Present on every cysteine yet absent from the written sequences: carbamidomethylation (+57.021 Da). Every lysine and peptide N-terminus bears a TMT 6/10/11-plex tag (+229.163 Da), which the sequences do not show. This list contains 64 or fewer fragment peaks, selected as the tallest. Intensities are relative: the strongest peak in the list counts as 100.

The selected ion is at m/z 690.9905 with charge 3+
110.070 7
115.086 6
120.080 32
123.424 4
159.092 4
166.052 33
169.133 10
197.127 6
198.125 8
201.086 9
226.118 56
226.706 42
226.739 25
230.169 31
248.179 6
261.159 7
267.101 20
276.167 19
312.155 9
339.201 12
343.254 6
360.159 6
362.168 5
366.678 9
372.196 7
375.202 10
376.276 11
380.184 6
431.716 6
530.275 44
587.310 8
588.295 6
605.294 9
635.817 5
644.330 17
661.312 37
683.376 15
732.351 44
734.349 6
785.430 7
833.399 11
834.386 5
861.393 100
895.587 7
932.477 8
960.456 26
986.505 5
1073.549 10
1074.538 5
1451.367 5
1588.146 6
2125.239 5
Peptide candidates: {"GNEMAEVLMDFPQLTM[Oxidation]": "99%"}
PTMs: oxidation on M16
Precursor error: -8.6 ppm
Explained intensity: 65%
Backbone bonds with an ion: 10 of 15
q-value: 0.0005
Measured neutral mass: 2069.950 Da
Labelled peaks: {"Imm-F": 120.080, "y_1": 166.052, "internal PQ-CO": 198.125, "internal AE": 201.086, "internal PQ": 226.118, "tag ion": 230.169, "y_2": 267.101, "internal PQL": 339.201, "internal LMD": 360.159, "y_3-H2O": 362.168, "y_3": 380.184, "b_3": 530.275, "y_5": 605.294, "b_4": 661.312, "b_5": 732.351, "y_6-H2O": 734.349, "a_6": 833.399, "b_6": 861.393, "a_7": 932.477, "b_7": 960.456, "b_8": 1073.549, "b_8 M+1": 1074.538}

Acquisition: Biological source: Arabidopsis thaliana. Sample conditions: material: whole seedlings. Proteins were cut into peptides with trypsin. Setup: Q Exactive, HCD.